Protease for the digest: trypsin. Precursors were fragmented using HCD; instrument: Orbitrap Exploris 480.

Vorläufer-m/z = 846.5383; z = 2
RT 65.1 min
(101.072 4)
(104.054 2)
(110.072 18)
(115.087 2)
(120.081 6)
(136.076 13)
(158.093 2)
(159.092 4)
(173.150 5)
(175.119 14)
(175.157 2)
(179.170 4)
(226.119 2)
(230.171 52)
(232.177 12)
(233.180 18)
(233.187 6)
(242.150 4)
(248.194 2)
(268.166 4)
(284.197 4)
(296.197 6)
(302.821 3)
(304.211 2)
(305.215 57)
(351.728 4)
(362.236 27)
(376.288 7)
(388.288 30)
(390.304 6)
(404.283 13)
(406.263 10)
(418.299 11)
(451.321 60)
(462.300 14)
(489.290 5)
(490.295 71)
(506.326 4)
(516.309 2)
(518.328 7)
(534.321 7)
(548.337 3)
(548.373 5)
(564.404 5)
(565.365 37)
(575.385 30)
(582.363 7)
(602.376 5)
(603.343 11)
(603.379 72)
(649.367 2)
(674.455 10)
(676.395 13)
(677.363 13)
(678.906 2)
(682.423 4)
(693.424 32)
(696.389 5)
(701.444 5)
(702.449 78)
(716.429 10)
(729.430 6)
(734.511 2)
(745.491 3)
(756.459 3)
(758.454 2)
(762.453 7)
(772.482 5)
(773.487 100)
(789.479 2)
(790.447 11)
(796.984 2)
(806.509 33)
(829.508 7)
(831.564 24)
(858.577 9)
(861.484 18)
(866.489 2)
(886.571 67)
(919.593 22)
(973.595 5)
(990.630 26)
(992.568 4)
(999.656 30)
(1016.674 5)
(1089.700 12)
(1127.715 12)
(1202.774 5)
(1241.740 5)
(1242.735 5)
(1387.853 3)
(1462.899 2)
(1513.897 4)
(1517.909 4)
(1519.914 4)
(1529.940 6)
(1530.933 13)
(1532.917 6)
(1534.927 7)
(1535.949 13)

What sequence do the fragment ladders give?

Taking the precursor at m/z 846.5383 with its charge of 2+, we get a neutral mass of 1691.062 Da.

y ladder (C-terminus first), start = water + proton (19.018):
y1 451.321: +432.303 = K(+304.21)
y2 565.365: +114.044 = N
y3 693.424: +128.059 = Q
y4 806.509: +113.085 = L/I
y5 919.593: +113.084 = L/I
y6 990.630: +71.037 = A
y7 1089.700: +99.070 = V
y8 1202.774: +113.074 = L/I
Step from the final y ion to the whole peptide (MH+): 489.30 = a gap that may be A + N, or G + Q, after taking off the terminal +304.21 (this step gives no order)

b series, read from the N-terminus, beginning at a proton (1.007):
b1 362.236: +361.229 = G with the terminal +304.21
b2 490.295: +128.059 = Q
b3 603.379: +113.084 = L/I
b4 702.449: +99.070 = V
b5 773.487: +71.038 = A
b6 886.571: +113.084 = L/I
b7 999.656: +113.085 = L/I
b8 1127.715: +128.059 = Q
What is left from the last b ion to MH+ less water: 546.34 = a gap that may be K(+304.21) + N (this step gives no order)

We match the spectrum to (tmtpro)-GQIVALLQNK(tmtpro), calculated mass 1691.059 Da. Telling L from I takes more than these masses.

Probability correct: 99%
Fragment matches: {"y1": 451.321, "y2": 565.365, "y3": 693.424, "y4": 806.509, "y5": 919.593, "y6": 990.630, "y7": 1089.700, "y8": 1202.774, "b1": 362.236, "b2": 490.295, "b3": 603.379, "b4": 702.449, "b5": 773.487, "b6": 886.571, "b7": 999.656, "b8": 1127.715, "y2-NH3": 548.337, "y3-NH3": 676.395, "y4-NH3": 789.479, "y6-NH3": 973.595, "b5-NH3": 756.459, "a2": 462.300, "a3": 575.385, "a4": 674.455, "a5": 745.491, "a6": 858.577, "internal QI": 242.150, "internal IVA": 284.197, "Q immonium": 101.072, "cleaved tag": 305.215}